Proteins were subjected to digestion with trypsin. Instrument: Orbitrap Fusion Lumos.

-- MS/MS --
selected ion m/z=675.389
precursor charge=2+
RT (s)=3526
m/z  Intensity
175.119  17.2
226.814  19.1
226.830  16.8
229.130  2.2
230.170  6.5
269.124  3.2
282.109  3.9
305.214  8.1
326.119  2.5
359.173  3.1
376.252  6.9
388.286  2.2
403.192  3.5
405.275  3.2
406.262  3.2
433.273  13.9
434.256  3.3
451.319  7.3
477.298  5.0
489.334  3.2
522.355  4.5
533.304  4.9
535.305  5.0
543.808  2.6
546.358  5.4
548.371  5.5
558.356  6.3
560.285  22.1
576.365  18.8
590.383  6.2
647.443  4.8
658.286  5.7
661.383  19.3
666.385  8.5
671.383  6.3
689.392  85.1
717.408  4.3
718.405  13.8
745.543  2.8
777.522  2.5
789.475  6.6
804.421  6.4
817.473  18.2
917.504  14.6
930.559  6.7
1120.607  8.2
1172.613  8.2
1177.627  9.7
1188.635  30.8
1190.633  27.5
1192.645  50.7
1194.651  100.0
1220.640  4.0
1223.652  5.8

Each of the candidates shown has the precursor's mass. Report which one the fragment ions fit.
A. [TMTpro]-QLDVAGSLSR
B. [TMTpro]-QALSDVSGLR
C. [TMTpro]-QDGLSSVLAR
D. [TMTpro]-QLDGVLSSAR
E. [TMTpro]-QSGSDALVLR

Answer: D
Tally of matched b and y ions: 7 for A, 3 for B, 4 for C, 11 for D and 3 for E.

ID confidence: 0.99
Peak identities:
175.119  y1 +R
533.304  y5
689.392  y7 +GV
804.421  y8 +D
917.504  y9 +L
433.273  b1 +[TMTpro]-Q
546.358  b2 +L
661.383  b3 +D
718.405  b4 +G
817.473  b5 +V
930.559  b6 +L
229.130  y2-17
403.192  y4-17
671.383  y7-18
405.275  a1
789.475  a5
666.385  precursor-18^2
305.214  whole tag